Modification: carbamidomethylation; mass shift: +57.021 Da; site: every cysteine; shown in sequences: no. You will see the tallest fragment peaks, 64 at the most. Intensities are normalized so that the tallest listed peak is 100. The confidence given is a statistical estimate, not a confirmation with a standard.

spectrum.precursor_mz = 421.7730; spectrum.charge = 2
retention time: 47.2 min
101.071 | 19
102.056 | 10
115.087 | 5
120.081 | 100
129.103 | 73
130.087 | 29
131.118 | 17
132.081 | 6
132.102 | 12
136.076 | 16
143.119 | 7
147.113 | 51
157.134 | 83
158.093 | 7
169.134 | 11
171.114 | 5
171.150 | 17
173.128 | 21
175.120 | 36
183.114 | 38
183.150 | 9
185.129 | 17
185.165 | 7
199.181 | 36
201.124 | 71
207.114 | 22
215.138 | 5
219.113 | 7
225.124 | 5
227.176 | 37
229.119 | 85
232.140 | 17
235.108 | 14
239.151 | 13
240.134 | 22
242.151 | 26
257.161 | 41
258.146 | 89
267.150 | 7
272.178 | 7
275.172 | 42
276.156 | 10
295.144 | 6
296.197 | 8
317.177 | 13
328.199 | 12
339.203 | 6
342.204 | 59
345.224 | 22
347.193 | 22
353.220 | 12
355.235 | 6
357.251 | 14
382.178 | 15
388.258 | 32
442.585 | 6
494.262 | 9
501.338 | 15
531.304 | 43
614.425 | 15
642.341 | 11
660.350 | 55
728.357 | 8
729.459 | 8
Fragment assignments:
101.071: imm. Q
129.103: y1-H2O
130.087: y1-NH3
147.113: y1
201.124: a2
229.119: b2
257.161: y2-H2O
258.146: y2-NH3
275.172: y2
342.204: b3
355.235: int(LIQ)
388.258: y3
501.338: y4
614.425: y5
729.459: y6
Potential peptides:
- LDLLIQK [almost certain, 98%]
PTMs: none
Molecular formula: C39H71N9O11
Explained intensity: 41%
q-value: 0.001
Precursor neutral mass: 841.531 Da
Order not fixed by the main ion series: none

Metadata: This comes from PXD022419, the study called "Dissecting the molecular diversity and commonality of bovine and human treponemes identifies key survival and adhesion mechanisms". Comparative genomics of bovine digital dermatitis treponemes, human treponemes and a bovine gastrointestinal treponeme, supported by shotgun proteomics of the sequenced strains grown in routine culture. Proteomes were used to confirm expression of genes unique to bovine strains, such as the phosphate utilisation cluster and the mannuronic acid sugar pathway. Sample details: organism: Treponema sp. T19; material: cell pellet. Protease: trypsin. Run on Q Exactive.